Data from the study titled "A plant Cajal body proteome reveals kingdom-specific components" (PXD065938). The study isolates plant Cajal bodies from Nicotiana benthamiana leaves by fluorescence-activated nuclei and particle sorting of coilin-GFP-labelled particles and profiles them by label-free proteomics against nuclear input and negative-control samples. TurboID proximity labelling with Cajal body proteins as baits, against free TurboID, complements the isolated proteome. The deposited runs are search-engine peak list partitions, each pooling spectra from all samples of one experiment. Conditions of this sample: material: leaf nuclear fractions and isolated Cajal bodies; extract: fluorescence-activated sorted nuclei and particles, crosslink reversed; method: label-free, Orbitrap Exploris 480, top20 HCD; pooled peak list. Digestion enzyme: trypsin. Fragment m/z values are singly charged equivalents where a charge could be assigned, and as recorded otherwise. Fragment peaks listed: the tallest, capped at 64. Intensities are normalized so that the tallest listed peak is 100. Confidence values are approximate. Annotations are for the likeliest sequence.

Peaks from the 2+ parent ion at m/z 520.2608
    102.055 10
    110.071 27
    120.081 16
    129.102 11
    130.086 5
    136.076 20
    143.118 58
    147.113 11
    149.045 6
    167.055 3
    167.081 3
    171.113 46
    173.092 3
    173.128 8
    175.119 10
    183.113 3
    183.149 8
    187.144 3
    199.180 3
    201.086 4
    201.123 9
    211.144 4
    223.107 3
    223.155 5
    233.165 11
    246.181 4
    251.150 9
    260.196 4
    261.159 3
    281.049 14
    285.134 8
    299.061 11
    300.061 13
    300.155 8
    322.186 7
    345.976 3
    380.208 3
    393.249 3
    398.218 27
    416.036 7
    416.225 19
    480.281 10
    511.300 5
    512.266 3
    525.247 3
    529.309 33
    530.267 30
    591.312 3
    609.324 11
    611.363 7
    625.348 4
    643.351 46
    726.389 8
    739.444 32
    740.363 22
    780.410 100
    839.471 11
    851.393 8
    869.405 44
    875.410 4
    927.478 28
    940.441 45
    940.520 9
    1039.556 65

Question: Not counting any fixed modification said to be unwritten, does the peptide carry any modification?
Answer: Modifications to report: none.

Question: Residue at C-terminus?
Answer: Arginine [R].

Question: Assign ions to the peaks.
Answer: 102.06 E immonium | 120.08 F immonium | 143.12 a2 | 171.11 b2 | 175.12 y1 | 300.16 b3 | 322.19 y2 | 591.31 y4-H2O | 609.32 y4 | 740.36 y5 | 851.39 y6-H2O | 869.41 y6 | 940.44 y7

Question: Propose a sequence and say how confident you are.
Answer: VAEMRMFR
Assignment confidence: 99%

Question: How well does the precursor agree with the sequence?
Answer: The error is -3.1 ppm, given a calculated m/z of 520.2624.

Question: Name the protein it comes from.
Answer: Uncharacterized protein LOC142165518 (LOC142165518, A0AC58S5D3, Nicotiana tabacum), residues 149 to 156.

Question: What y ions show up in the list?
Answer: y1, y2, y4, y5, y6 and y7.